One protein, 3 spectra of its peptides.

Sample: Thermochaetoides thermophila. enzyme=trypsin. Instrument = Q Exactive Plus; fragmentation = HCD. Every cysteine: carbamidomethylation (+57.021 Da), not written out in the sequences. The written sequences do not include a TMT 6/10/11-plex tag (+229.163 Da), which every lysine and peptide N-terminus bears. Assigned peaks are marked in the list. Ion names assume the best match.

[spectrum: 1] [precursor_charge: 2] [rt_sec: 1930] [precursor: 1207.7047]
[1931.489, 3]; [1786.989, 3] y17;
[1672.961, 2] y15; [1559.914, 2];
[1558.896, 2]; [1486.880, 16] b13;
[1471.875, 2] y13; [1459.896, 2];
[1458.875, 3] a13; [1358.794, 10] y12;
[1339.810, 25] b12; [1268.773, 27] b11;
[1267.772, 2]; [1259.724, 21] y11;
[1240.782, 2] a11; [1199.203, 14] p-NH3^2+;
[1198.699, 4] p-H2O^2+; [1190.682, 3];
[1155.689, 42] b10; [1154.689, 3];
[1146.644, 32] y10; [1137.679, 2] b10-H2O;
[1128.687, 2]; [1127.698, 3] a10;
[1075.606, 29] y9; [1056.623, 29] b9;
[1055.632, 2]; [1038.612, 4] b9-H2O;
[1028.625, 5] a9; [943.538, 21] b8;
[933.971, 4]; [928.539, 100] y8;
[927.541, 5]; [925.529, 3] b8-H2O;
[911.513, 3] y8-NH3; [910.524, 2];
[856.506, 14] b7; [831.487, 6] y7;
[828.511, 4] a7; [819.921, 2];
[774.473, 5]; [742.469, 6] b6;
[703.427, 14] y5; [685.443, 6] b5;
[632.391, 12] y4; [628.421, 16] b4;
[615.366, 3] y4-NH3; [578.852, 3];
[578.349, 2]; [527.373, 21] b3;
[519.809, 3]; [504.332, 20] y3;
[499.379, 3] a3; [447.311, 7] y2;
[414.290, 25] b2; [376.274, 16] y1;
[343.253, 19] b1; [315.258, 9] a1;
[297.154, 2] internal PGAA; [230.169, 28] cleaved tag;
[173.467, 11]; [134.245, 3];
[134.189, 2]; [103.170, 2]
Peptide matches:
#1 IALTGGNSLVIAFPGAAQGAK - 99%

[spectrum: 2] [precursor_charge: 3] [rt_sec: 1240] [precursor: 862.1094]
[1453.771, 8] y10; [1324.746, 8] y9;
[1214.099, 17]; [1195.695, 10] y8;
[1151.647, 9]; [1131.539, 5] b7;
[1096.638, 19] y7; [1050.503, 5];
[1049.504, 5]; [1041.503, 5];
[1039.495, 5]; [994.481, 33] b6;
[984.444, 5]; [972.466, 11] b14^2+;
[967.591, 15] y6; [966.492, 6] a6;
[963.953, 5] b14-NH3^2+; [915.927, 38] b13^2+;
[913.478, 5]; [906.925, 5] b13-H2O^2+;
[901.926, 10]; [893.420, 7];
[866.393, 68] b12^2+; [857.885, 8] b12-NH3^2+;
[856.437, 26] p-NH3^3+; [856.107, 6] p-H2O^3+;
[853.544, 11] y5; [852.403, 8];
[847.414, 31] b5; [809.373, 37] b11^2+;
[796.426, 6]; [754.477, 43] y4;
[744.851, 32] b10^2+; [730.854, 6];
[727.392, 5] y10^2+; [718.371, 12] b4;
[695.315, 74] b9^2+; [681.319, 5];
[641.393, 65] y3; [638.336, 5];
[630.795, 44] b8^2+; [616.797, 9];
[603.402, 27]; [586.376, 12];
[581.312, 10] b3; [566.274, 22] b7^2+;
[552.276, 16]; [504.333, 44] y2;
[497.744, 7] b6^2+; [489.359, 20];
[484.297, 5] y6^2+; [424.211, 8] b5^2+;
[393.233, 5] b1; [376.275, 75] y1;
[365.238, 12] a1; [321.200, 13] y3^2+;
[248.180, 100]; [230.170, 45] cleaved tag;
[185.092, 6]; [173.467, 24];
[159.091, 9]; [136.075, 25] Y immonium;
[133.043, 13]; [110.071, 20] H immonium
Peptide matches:
#1 YTSHEFHEEVENVIHQK - 99%

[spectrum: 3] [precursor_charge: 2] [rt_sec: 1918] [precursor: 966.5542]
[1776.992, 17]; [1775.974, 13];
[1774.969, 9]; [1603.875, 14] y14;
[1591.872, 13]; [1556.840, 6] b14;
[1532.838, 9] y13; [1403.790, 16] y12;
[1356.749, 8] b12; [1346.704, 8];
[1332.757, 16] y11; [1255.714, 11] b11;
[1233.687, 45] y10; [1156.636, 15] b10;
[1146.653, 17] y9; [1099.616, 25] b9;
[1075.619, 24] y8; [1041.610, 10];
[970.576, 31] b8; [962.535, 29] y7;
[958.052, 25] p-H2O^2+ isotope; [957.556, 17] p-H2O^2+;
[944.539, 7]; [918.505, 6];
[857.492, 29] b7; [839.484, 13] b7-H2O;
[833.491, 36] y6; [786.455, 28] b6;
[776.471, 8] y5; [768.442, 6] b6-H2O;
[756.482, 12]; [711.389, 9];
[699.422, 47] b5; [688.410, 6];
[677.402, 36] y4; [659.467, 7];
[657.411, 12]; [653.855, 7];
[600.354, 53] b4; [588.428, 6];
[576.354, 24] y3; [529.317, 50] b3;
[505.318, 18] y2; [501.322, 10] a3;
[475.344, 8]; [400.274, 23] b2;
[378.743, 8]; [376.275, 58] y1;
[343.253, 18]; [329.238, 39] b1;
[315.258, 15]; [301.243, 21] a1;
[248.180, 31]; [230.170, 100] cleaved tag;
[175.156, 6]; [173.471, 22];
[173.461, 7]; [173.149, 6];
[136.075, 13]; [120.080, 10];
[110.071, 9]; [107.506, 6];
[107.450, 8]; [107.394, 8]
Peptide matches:
#1 VAEAVSALEGVTAEK - 99%

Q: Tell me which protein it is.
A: Cytochrome b-c1 complex subunit 2, mitochondrial (CTHT_0007240, G0RYM7, Chaetomium thermophilum).

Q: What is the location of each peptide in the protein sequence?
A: YTSHEFHEEVENVIHQK (145-161), IALTGGNSLVIAFPGAAQGAK (263-283), VAEAVSALEGVTAEK (407-421).

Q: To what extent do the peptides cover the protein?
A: 10% (53 of 553 residues).